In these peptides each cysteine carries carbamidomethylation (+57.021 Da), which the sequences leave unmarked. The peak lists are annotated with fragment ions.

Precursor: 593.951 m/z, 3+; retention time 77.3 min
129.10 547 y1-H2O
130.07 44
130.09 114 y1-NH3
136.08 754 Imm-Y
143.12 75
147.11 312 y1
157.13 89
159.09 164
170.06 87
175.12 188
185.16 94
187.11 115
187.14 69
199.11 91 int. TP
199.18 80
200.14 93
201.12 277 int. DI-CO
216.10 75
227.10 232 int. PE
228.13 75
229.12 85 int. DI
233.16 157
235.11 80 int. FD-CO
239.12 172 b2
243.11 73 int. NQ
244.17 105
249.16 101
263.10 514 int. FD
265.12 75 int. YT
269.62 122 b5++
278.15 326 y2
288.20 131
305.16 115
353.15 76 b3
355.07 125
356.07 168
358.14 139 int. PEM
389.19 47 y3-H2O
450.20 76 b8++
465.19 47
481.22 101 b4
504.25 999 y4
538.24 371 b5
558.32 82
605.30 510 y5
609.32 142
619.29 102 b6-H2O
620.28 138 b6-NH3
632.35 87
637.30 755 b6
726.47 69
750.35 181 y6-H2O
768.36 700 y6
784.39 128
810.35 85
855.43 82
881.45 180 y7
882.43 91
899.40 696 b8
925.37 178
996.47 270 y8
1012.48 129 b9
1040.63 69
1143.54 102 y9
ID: THNQGVFDIYTPEMK - confident
Modifications: none
Elemental formula: C79H118N20O25S
Bond coverage: 12 of 14
Stretches of unproven order: T1-H2, P12-E13

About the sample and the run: The proteins had been digested by trypsin.